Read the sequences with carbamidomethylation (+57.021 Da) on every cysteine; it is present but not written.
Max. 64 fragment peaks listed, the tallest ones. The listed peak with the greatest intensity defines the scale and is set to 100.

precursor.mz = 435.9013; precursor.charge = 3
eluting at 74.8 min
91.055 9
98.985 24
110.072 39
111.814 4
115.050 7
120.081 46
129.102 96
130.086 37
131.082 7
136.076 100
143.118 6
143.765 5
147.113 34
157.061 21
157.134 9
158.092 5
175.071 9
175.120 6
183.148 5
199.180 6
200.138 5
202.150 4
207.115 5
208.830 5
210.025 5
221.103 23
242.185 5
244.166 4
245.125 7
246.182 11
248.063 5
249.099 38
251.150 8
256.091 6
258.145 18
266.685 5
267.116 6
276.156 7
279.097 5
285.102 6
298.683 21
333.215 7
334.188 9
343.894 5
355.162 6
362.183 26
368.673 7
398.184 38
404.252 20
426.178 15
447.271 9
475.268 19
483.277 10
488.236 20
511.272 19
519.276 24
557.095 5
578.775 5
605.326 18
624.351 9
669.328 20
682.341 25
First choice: LM(ox)HLLYDASVK
ID confidence: secure, 99%
Elemental formula: C59H96N14O17S | Matched intensity: 51% | Cleavages seen: 8 of 10 | Measured neutral mass: 1304.682 Da
Annotated peaks:
* 147.11 = y1
* 246.18 = y2
* 333.22 = y3
* 404.25 = y4
* 519.28 = y5
* 682.34 = y6
* 398.18 = b3
* 511.27 = b4
* 624.35 = b5
* 129.10 = y1-H2O
* 130.09 = y1-NH3
* 334.19 = b3-CH4SO
* 447.27 = b4-CH4SO
* 483.28 = a4
* 258.15 = int ASV
* 110.07 = immonium H
* 136.08 = immonium Y

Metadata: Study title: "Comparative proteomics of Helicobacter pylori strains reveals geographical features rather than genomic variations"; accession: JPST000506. Sample conditions: organism: Helicobacter pylori. Protease used: trypsin.